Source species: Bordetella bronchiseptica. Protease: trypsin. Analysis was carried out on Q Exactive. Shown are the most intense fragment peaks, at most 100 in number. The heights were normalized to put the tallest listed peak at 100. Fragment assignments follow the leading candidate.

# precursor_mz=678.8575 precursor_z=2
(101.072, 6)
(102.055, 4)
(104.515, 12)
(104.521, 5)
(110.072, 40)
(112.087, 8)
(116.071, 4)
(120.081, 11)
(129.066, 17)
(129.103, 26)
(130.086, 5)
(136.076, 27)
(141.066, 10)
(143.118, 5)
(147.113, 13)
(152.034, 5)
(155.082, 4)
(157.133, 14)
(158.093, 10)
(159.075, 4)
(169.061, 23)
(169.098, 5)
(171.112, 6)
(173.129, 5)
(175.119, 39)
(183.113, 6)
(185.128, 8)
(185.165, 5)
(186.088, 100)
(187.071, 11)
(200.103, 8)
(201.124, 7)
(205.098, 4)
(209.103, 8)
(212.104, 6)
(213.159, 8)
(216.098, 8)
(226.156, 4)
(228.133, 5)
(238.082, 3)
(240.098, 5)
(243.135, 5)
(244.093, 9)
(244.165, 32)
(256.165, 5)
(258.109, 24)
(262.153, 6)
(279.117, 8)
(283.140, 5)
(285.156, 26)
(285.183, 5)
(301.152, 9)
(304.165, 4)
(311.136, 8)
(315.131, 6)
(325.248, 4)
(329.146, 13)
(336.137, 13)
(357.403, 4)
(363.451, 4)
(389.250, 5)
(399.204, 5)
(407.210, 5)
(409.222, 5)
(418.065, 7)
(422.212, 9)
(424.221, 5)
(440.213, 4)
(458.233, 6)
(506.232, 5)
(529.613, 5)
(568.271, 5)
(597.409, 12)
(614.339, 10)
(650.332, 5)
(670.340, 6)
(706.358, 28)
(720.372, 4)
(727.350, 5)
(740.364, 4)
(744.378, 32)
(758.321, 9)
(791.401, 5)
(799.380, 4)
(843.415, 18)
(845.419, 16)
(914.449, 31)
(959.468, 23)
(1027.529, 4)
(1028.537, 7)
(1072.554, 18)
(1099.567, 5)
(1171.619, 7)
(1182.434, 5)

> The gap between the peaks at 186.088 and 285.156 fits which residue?
The gap equals 99.068 and corresponds to valine (V), which has a residue mass of 99.068.

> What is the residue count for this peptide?
A total of 12 residues.

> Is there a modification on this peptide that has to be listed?
No modification to report.

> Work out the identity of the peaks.
y1 +R at 175.119, y2 +S at 262.153, y3 +H at 399.204, y6 +PFT at 744.378, y7 +T at 845.419, y8 +N at 959.468, y9 +L at 1072.554, y10 +V at 1171.619, y11^2+ +Q at 650.332, b2 +GQ at 186.088, b3 +V at 285.156, y6-17 at 727.350, b2-17 at 169.061, a2 at 158.093, precursor-17^2+ at 670.340, Q immonium at 101.072, H immonium at 110.072, R-17 immonium at 112.087, F immonium at 120.081

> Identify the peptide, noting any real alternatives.
GQVLNTPFTHSR
ID confidence: confident
Further peaks fit a co-eluting peptide: EGAAIAHGMELTR, charge 2, m/z 678.34; its peaks: b2 at 187.071, b3 at 258.109, b4 at 329.146, y3 at 389.250, y6 at 706.358, y7 at 843.415, y8 at 914.449, y9 at 1027.529